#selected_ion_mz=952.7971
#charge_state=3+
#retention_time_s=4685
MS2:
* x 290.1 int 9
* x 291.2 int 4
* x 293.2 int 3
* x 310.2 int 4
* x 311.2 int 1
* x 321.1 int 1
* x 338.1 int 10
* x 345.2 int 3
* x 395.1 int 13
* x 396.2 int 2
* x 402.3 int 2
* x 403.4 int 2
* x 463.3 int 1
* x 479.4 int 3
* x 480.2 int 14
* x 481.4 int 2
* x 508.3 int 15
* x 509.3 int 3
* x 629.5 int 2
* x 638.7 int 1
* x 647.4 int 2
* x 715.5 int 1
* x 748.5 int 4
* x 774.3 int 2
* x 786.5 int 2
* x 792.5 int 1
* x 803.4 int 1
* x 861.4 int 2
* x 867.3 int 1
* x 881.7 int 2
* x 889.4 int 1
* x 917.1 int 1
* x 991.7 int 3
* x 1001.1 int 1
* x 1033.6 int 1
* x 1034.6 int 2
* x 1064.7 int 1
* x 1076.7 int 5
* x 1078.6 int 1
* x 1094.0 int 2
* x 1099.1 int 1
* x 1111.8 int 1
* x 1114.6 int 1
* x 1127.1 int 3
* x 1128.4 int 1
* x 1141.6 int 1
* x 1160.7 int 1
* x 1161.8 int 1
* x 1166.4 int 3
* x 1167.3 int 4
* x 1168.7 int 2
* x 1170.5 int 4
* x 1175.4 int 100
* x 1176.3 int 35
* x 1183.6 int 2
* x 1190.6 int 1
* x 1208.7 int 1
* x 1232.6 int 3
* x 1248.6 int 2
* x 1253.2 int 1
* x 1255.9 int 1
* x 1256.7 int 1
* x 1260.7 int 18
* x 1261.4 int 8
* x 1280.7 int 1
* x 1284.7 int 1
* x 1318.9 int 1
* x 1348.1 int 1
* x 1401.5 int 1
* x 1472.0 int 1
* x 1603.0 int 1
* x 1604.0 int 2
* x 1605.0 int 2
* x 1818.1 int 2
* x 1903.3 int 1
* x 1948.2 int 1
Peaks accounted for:
m/z 345.2: y(3)
m/z 748.5: y(7)
m/z 861.4: y(8)
m/z 1076.7: y(10)
m/z 1175.4: y(21)(2+)
m/z 338.1: b(2)
m/z 395.1: b(3)
m/z 508.3: b(4)
m/z 310.2: a(2)
m/z 480.2: a(4)
m/z 396.2: b(3) 13C
m/z 509.3: b(4) 13C
Leading candidate: YC[Propionamide]GIPGEYWLGNDKISQLTNMGPTK 75%

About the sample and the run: Sample from Ovis aries. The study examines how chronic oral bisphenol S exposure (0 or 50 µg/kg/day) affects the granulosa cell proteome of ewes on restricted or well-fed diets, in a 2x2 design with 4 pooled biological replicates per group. Proteins were digested with trypsin. Instrument | LTQ Orbitrap Velos. Expect fragment mass errors of up to 0.5 m/z.